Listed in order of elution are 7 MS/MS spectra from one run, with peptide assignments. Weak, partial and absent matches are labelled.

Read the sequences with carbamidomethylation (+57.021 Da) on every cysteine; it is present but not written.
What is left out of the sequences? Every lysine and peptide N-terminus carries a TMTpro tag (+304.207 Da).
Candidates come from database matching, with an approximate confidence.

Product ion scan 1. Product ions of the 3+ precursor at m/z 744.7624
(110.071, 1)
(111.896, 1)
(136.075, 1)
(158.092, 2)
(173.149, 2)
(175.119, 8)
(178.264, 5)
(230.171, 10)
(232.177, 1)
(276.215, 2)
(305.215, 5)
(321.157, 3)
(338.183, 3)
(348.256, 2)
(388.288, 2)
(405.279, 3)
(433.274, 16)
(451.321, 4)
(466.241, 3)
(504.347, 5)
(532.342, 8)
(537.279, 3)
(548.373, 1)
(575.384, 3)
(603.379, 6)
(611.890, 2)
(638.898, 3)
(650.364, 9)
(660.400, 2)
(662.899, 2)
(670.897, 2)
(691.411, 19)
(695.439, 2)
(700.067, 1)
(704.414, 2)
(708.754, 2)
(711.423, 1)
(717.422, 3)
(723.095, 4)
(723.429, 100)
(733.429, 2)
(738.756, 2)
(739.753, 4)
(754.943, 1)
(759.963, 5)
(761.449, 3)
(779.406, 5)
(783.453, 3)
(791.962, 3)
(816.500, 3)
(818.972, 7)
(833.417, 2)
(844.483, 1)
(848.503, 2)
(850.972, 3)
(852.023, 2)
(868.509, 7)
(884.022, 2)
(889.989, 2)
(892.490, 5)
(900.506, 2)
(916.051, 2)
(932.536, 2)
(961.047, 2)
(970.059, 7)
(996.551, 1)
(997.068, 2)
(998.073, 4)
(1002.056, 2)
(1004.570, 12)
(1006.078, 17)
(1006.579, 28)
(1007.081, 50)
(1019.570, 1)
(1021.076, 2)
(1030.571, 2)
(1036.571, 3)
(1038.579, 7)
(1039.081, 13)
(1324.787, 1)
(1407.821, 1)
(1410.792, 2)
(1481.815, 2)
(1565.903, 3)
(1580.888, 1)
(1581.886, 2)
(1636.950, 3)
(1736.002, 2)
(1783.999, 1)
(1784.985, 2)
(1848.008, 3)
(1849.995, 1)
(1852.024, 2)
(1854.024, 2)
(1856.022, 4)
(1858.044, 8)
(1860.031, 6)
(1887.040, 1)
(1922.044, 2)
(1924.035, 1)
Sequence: QVAGTM[+15.9949]KLELAQYR (99%)
Chemical formula: C86[13C]14H168N22[15N]4O28S
Mass error: +2.7 ppm
Explained intensity: 45%
Cleavages seen: 13 of 13
Labelled peaks: y1 = 175.119, y2 = 338.183, y3 = 466.241, y4 = 537.279, y5 = 650.364, y6 = 779.406, y7 = 892.490, y8 = 1324.787, y8^2 = 662.899, y12^2 = 850.972, y13^2 = 900.506, b1 = 433.274, b2 = 532.342, b3 = 603.379, b4 = 660.400, b5 = 761.449, b7^2 = 670.897, b9^2 = 791.962, b10^2 = 848.503, b11^2 = 884.022, y1-17 = 158.092, y2-17 = 321.157, y9-64 = 1407.821, y11-64 = 1565.903, y12-64^2 = 818.972, y13-64 = 1736.002, y13-64^2 = 868.509, b6-64 = 844.483, b9-17^2 = 783.453, b13-17^2 = 1021.076, a1 = 405.279, a2 = 504.347, a3 = 575.384, precursor-64^3 = 723.429, precursor-18^3 = 738.756, imm Y = 136.075, intact tag = 305.215

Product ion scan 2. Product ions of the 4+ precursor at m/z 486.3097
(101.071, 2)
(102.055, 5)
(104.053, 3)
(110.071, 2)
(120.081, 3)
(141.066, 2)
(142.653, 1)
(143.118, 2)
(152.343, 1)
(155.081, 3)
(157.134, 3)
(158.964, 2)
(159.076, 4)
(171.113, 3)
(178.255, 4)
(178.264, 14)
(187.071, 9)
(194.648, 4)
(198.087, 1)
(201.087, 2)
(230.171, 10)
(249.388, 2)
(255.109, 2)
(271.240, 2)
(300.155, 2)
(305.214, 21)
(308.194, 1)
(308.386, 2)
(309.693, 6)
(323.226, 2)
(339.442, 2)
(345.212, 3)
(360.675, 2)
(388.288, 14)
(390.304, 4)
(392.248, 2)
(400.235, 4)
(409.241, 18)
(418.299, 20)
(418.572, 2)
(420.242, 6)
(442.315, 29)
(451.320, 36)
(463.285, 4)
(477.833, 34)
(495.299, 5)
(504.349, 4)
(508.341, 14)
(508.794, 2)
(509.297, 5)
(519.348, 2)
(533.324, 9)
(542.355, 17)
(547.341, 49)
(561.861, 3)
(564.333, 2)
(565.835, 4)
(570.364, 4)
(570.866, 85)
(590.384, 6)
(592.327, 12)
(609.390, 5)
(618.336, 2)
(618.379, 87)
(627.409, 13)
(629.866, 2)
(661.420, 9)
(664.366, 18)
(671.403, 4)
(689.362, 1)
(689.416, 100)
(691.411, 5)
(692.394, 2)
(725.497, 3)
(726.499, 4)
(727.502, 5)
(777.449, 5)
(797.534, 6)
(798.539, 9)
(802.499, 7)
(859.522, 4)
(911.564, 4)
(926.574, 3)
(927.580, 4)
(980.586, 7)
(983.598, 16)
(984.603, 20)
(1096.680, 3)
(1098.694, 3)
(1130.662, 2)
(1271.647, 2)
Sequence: LEAALGEAKK (99%)
Chemical formula: C69[13C]21H155N15[15N]6O24
Mass error: +0.8 ppm
Explained intensity: 64%
Cleavages seen: 9 of 9
Labelled peaks: y1 = 451.320, y2^2 = 442.315, y3^2 = 477.833, y4^2 = 542.355, y5^2 = 570.866, y6^2 = 627.409, b1 = 418.299, b2 = 547.341, b3 = 618.379, b4 = 689.416, b5 = 802.499, b6 = 859.522, y5-18^2 = 561.861, b4-18 = 671.403, a1 = 390.304, a2 = 519.348, a3 = 590.384, a4 = 661.420, int LG-28 = 143.118, int GE-28 = 159.076, int LG = 171.113, int GE = 187.071, int EA = 201.087, int LGE = 300.155, int AK = 504.349, imm E = 102.055, intact tag = 305.214

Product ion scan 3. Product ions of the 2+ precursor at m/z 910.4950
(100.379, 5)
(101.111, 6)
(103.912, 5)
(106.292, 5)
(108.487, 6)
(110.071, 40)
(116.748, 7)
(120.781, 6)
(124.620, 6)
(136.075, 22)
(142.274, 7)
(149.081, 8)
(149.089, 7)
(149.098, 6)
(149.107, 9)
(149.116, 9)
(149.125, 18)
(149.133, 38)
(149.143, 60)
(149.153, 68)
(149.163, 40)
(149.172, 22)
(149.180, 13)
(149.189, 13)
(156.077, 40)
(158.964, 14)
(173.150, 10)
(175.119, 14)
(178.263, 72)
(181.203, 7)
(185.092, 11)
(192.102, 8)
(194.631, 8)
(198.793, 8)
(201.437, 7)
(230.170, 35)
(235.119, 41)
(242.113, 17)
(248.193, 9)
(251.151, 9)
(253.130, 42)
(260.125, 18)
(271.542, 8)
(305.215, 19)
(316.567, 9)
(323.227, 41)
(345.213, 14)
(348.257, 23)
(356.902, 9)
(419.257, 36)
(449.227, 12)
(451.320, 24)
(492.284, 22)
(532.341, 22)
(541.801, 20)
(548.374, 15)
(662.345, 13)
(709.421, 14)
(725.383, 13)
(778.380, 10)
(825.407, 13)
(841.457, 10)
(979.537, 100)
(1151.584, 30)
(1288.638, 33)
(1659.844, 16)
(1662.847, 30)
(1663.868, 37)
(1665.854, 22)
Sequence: NLHGDGIALWYTR (99%)
Chemical formula: C77[13C]7H127N21[15N]2O22
Mass error: +2.9 ppm
Explained intensity: 24%
Cleavages seen: 6 of 12
Labelled peaks: y1 = 175.119, y8 = 979.537, y10 = 1151.584, y11 = 1288.638, b1 = 419.257, b2 = 532.341, b8^2 = 541.801, imm H = 110.071, imm Y = 136.075, intact tag = 305.215

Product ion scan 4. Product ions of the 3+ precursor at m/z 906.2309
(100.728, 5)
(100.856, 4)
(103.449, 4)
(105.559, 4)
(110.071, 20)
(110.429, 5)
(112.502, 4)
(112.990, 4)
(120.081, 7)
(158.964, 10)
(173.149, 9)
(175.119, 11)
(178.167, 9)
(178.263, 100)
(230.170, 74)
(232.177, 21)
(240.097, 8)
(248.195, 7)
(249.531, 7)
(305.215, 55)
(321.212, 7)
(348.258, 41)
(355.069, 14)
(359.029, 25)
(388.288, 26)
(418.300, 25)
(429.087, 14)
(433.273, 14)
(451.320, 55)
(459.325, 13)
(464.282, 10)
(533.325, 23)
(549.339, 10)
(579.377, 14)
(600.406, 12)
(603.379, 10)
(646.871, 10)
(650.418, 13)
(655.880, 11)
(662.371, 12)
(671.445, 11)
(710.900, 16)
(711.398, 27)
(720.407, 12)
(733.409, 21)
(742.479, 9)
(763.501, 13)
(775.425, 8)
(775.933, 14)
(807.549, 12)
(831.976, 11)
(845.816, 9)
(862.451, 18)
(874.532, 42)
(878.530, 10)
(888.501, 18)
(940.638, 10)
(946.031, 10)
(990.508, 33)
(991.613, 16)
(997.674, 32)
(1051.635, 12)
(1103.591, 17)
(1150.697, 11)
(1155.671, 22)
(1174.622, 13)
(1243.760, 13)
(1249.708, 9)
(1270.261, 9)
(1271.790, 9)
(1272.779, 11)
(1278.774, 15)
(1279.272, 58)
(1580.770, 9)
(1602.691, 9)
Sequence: LDEAEQLALKGGKK (50%); alternatively LDEAEQIALKGGKK (50%)
Mass alone cannot separate the I and L versions.
Labelled peaks (best match): y1 = 451.320, y3 = 940.638, y4 = 997.674, y7^2 = 807.549, b1 = 418.300, b2 = 533.325, b3 = 662.371, b4 = 733.409, b5 = 862.451, b6 = 990.508, b7 = 1103.591, b8 = 1174.622, intact tag = 305.215

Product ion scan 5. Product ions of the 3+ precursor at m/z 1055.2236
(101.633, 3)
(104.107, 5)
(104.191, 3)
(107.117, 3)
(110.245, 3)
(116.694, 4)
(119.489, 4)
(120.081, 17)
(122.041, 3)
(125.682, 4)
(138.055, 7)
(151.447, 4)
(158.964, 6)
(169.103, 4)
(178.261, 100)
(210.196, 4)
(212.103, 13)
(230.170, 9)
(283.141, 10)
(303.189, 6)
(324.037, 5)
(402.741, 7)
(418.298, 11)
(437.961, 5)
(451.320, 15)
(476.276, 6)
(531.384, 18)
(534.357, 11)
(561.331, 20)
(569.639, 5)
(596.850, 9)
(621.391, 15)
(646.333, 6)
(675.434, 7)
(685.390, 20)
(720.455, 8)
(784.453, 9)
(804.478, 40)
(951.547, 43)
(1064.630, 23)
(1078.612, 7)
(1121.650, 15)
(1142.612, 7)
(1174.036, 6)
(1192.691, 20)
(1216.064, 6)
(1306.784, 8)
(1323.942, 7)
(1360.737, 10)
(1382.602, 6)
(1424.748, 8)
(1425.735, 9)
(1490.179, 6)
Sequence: LISGEFIGALAM[+15.9949]SEPNAGSDVVSM[+15.9949]K (99%)
Chemical formula: C125[13C]14H229N29[15N]4O45S2
Mass error: +1.6 ppm
Explained intensity: 54%
Cleavages seen: 13 of 24
Labelled peaks: y1 = 451.320, y3 = 685.390, y4 = 784.453, y8 = 1142.612, y11 = 1424.748, b1 = 418.298, b2 = 531.384, b4 = 675.434, b5 = 804.478, b6 = 951.547, b7 = 1064.630, b8 = 1121.650, b9 = 1192.691, y2-64 = 534.357, y3-64 = 621.391, y4-64 = 720.455, y8-64 = 1078.612, y11-64 = 1360.737, int PN = 212.103, int PNA = 283.141, imm F = 120.081

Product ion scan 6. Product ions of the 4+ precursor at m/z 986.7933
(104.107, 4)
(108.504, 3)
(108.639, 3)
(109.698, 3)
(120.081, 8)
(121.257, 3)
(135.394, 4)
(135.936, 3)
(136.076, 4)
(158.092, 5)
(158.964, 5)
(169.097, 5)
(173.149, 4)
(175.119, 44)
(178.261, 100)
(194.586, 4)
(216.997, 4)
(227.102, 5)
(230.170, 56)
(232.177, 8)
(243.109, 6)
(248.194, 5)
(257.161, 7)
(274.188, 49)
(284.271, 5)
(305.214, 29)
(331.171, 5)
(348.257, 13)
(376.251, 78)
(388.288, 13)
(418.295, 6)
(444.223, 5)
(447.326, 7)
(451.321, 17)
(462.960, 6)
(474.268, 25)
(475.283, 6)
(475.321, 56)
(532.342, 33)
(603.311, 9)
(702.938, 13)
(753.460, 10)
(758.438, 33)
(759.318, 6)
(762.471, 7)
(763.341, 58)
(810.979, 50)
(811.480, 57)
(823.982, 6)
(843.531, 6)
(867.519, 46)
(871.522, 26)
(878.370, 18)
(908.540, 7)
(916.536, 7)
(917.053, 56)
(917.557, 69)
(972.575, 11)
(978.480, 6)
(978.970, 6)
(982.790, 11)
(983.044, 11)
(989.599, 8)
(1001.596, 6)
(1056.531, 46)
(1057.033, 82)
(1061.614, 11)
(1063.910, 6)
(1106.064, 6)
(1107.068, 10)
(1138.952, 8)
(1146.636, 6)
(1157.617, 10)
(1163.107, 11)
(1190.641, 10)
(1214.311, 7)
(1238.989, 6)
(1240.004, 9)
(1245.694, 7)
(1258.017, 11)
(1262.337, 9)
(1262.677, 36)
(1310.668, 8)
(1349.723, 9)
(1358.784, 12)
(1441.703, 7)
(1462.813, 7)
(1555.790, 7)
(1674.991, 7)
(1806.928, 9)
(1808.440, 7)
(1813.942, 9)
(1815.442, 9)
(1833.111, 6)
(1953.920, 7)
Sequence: AVGPEITKTDLVPAFQNLMKDCEAEVR (99%)
Chemical formula: C155[13C]21H290N38[15N]6O52S2
Mass error: +1.8 ppm
Explained intensity: 63%
Cleavages seen: 19 of 26
Labelled peaks: y1 = 175.119, y2 = 274.188, y4 = 474.268, y5 = 603.311, y6 = 763.341, y7 = 878.370, y8 = 1310.668, y9 = 1441.703, y15^2 = 1056.531, y16^2 = 1106.064, b1 = 376.251, b2 = 475.321, b3 = 532.342, b5 = 758.438, b6 = 871.522, b7 = 972.575, b8^2 = 702.938, b9^2 = 753.460, b10^2 = 810.979, b11^2 = 867.519, b12 = 1833.111, b12^2 = 917.053, y1-17 = 158.092, y2-17 = 257.161, b12-17^2 = 908.540, a1 = 348.257, a2 = 447.326, a6 = 843.531, int PA = 169.097, int PE = 227.102, int QN = 243.109, int PAFQ = 444.223, int KTDL = 762.471, imm F = 120.081, intact tag = 305.214, b10^2+i = 811.480, b12^2+i = 917.557, y15^2+i = 1057.033

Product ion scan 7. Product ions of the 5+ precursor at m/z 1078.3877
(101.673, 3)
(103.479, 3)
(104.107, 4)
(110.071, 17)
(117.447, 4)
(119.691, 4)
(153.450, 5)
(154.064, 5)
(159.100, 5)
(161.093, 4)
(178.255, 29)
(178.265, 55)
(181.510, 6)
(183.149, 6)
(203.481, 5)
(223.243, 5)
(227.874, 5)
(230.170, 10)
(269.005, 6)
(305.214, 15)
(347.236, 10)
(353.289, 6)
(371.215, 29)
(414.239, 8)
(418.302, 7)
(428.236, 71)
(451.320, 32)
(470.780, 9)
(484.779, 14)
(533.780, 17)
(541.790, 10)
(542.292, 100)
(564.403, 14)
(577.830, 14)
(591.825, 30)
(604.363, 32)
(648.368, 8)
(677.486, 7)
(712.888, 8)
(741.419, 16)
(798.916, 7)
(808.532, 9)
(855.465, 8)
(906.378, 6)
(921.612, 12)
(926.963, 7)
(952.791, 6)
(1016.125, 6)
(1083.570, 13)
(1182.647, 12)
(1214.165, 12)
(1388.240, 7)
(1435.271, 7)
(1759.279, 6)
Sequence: LGEHNIDVLEGNEQFINAAKIITHPNFNGNTLDNDIMLIK (90%)
Chemical formula: C221[13C]21H387N57[15N]6O72S
Mass error: +4.0 ppm
Explained intensity: 63%
Cleavages seen: 15 of 39
Labelled peaks: y1 = 451.320, y2 = 564.403, y3 = 677.486, y4 = 808.532, y5 = 921.612, b1 = 418.302, b3 = 604.363, b4 = 741.419, b4^2 = 371.215, b5 = 855.465, b5^2 = 428.236, b6^2 = 484.779, b7 = 1083.570, b7^2 = 542.292, b8 = 1182.647, b8^2 = 591.825, b9^2 = 648.368, b10^2 = 712.888, b14^2 = 926.963, b7-17^2 = 533.780, imm H = 110.071, intact tag = 305.214

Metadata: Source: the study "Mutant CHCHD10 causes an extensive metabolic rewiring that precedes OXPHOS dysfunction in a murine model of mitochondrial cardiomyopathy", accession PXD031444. The sample was prepared from Mus musculus. Conditions of this sample: material: heart. The protease used was trypsin. Instrument: Orbitrap Fusion Lumos; fragmentation: HCD.